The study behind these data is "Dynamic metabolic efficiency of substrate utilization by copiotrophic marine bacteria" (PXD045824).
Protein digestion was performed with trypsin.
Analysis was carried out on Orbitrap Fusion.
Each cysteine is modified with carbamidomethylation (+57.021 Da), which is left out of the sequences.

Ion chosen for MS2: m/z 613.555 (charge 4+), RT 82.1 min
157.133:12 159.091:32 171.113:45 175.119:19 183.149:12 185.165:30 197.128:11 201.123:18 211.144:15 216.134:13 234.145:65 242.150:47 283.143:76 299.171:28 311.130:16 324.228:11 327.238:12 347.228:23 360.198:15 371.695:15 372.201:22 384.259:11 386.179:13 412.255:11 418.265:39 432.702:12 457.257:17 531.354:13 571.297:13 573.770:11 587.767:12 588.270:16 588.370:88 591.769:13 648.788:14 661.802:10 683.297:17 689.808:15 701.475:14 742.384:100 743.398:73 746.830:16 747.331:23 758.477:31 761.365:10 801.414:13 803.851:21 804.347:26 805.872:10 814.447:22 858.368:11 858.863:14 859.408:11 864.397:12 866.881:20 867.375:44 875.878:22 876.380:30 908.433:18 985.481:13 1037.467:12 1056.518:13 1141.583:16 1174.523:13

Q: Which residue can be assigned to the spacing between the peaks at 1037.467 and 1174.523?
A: Gap: 137.056 | Match: histidine (H) | Residue mass: 137.059

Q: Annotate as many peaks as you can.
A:
234.145 → y2 +SK
347.228 → y3 +I
418.265 → y4 +A
531.354 → y5 +L
588.370 → y6 +G
758.477 → y8 +GL
908.433 → b7
1037.467 → b8 +E
1174.523 → b9 +H
587.767 → b9++
689.808 → b11++ +FG
746.830 → b12++ +N
803.851 → b13++ +N
875.878 → b15++ +SG
216.134 → y2-H2O
201.123 → y4-NH3++
761.365 → b6-H2O
866.881 → b15-H2O++
867.375 → b15-NH3++
283.143 → a2
372.201 → internal-SQR
588.270 → b9++ M+1
747.331 → b12++ M+1
804.347 → b13++ M+1
876.380 → b15++ M+1

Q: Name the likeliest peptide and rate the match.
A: FYSQRPEEHFGNNSGLGLAISK (prob. 99%)
Another precursor seems to contribute: AVAGWPLGDGQR/2 at m/z 613.82, with b2 171.113, y1 175.119, b3 242.150, b4 299.171, y3 360.198, y7 742.384, y9 985.481, y10 1056.518